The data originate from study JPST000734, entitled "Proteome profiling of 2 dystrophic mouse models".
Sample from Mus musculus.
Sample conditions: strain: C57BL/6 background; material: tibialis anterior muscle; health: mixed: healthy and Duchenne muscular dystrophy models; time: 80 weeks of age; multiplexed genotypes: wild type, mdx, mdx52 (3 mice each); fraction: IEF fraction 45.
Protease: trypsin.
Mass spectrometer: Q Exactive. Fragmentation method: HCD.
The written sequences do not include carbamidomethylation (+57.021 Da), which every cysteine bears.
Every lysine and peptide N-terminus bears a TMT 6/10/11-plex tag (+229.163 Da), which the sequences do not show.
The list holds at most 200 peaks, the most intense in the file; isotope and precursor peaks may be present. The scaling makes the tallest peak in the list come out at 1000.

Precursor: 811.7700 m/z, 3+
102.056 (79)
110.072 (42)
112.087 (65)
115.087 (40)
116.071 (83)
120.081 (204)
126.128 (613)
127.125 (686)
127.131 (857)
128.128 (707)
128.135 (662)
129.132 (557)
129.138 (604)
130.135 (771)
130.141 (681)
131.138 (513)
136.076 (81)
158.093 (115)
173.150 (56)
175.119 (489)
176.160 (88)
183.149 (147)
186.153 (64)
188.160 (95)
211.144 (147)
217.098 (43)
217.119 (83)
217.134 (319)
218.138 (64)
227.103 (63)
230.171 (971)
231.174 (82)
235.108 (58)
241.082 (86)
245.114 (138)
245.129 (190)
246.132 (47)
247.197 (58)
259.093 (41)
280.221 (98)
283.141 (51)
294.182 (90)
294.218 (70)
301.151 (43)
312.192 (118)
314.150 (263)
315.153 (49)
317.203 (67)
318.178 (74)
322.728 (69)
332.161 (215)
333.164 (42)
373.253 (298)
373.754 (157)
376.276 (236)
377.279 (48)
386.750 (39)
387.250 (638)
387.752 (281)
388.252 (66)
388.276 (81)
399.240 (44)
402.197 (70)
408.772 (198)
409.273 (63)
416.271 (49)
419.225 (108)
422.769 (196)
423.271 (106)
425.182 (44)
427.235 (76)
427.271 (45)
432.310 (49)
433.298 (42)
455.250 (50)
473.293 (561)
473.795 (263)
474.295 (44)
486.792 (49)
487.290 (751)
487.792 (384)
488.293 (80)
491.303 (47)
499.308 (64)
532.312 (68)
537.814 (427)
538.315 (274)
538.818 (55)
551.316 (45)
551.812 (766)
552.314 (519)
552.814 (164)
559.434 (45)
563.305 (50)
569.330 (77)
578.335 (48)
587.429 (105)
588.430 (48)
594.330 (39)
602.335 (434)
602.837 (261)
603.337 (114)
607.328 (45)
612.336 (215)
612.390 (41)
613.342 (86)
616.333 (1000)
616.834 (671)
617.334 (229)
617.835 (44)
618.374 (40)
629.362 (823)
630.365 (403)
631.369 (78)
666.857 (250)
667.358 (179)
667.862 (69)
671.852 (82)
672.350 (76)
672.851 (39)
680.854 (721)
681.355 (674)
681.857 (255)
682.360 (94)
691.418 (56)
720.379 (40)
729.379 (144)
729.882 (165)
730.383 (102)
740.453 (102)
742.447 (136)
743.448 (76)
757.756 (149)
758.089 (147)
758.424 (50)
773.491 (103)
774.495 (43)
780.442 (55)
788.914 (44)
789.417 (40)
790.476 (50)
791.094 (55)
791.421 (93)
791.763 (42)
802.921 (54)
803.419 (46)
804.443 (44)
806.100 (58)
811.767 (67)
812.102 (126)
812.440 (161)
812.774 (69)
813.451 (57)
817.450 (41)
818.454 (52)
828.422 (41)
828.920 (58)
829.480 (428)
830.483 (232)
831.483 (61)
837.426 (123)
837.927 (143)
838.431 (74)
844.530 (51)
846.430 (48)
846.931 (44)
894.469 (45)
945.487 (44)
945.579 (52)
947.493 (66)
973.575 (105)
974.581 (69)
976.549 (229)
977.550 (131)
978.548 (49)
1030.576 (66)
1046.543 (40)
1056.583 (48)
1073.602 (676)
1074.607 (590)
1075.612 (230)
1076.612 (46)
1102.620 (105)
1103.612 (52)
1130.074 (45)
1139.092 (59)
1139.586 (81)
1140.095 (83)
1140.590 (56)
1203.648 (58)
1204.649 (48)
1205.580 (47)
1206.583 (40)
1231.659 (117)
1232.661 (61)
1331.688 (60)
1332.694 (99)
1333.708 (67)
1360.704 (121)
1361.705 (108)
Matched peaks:
m/z 175.119: y1
m/z 318.178: y2
m/z 419.225: y3
m/z 532.312: y4
m/z 629.362: y5
m/z 742.447: y6
m/z 829.480: y7
m/z 976.549: y8
m/z 1073.602: y9
m/z 1331.688: y11
m/z 587.429: b1
m/z 294.218: b1(2+)
m/z 322.728: b2(2+)
m/z 773.491: b3
m/z 387.250: b3(2+)
m/z 844.530: b4
m/z 422.769: b4(2+)
m/z 973.575: b5
m/z 487.290: b5(2+)
m/z 1102.620: b6
m/z 551.812: b6(2+)
m/z 1231.659: b7
m/z 616.333: b7(2+)
m/z 1360.704: b8
m/z 680.854: b8(2+)
m/z 729.379: b9(2+)
m/z 802.921: b10(2+)
m/z 846.430: b11(2+)
m/z 158.093: y1-17
m/z 301.151: y2-17
m/z 402.197: y3-17
m/z 612.336: y5-17
m/z 1056.583: y9-17
m/z 607.328: b7-18(2+)
m/z 671.852: b8-18(2+)
m/z 720.379: b9-18(2+)
m/z 837.426: b11-18(2+)
m/z 894.469: b12-17(2+)
m/z 559.434: a1
m/z 945.579: a5
m/z 806.100: precursor-17(3+)
m/z 811.767: precursor(3+)
m/z 183.149: internal-LP-28
m/z 211.144: internal-LP
m/z 217.098: internal-FS-18
m/z 217.119: internal-TE[Methyl]-28
m/z 217.134: internal-PF-28
m/z 227.103: internal-EP
m/z 235.108: internal-FS
m/z 241.082: internal-EE-18
m/z 245.114: internal-TE[Methyl]
m/z 245.129: internal-PF
m/z 259.093: internal-EE
m/z 294.182: internal-PLT-18
m/z 312.192: internal-PLT
m/z 314.150: internal-PFS-18
m/z 332.161: internal-PFS
m/z 455.250: internal-PLTE[Methyl]
m/z 102.056: imm E
m/z 112.087: imm R-17
m/z 120.081: imm F
m/z 230.171: cleaved tag
m/z 126.128: tag reporter
m/z 127.125: tag reporter
m/z 127.131: tag reporter
m/z 128.128: tag reporter
m/z 128.135: tag reporter
m/z 129.132: tag reporter
m/z 129.138: tag reporter
m/z 130.135: tag reporter
m/z 130.141: tag reporter
m/z 131.138: tag reporter
m/z 218.138: internal-PF-28+i
m/z 231.174: cleaved tag+i
m/z 246.132: internal-PF+i
m/z 315.153: internal-PFS-18+i
m/z 333.164: internal-PFS+i
m/z 387.752: b3(2+)+i
m/z 388.252: b3(2+)+2i
m/z 423.271: b4(2+)+i
m/z 487.792: b5(2+)+i
m/z 488.293: b5(2+)+2i
m/z 552.314: b6(2+)+i
m/z 552.814: b6(2+)+2i
m/z 588.430: b1+i
m/z 613.342: y5-17+i
m/z 616.834: b7(2+)+i
m/z 617.334: b7(2+)+2i
m/z 617.835: b7(2+)+3i
m/z 630.365: y5+i
m/z 631.369: y5+2i
m/z 672.350: b8-18(2+)+i
m/z 672.851: b8-18(2+)+2i
m/z 681.355: b8(2+)+i
m/z 681.857: b8(2+)+2i
m/z 682.360: b8(2+)+3i
m/z 729.882: b9(2+)+i
m/z 730.383: b9(2+)+2i
m/z 743.448: y6+i
m/z 774.495: b3+i
m/z 803.419: b10(2+)+i
m/z 812.102: precursor(3+)+i
m/z 812.440: precursor(3+)+2i
m/z 812.774: precursor(3+)+3i
m/z 830.483: y7+i
m/z 831.483: y7+2i
m/z 837.927: b11-18(2+)+i
m/z 838.431: b11-18(2+)+2i
m/z 846.931: b11(2+)+i
m/z 974.581: b5+i
m/z 977.550: y8+i
m/z 978.548: y8+2i
m/z 1074.607: y9+i
m/z 1075.612: y9+2i
m/z 1076.612: y9+3i
m/z 1232.661: b7+i
m/z 1361.705: b8+i
Shortlist: {"KGEAEEEEPFSLPLTE[Methyl]R": "90%"}
Mods: methylation on E16 | Bond coverage: 16 of 16 | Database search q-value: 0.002 | Protein: Titin (Ttn, A2ASS6) | Residues: 16526-16542 | Observed mass: 2432.288 Da | Order not shown by the fragments: none